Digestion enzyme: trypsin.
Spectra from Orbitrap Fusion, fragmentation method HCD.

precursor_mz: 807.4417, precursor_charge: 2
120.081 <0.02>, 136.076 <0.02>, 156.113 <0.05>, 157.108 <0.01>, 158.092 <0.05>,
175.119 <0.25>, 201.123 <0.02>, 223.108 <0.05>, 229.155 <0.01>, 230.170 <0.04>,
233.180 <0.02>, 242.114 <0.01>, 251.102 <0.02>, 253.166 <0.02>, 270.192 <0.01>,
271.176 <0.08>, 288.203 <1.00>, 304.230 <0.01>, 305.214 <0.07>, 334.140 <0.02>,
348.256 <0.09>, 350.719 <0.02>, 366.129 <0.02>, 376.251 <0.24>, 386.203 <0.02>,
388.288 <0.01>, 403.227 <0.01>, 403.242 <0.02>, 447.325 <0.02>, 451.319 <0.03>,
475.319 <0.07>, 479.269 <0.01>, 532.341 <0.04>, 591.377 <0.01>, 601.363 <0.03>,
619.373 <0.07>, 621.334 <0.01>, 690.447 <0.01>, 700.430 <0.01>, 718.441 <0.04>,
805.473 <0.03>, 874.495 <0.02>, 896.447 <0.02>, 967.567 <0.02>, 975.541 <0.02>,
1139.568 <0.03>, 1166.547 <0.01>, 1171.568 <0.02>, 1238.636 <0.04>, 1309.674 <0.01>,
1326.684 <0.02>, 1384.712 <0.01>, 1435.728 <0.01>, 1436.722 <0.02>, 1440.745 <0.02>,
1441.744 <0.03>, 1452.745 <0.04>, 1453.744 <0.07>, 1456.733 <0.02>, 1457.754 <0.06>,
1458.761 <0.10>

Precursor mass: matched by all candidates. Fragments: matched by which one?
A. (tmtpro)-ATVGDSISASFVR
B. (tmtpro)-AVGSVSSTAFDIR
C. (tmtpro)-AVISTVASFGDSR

Select B ((tmtpro)-AVGSVSSTAFDIR).

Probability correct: 0.99
Fragment matches:
288.203  y2
175.119  y1
376.251  b1
348.256  a1
271.176  y2-NH3
475.319  b2
619.373  b4
305.214  whole tag
158.092  y1-NH3
718.441  b5
532.341  b3
1238.636  y12
1139.568  y11
805.473  b6
601.363  b4-H2O
447.325  a2
120.081  Imm-F
896.447  y8
386.203  y3-NH3
1326.684  b11
975.541  b8-H2O
334.140  int. AFD
874.495  b7-H2O
591.377  a4
690.447  a5
157.108  y1-H2O
270.192  y2-H2O
700.430  b5-H2O
403.227  y3
621.334  y5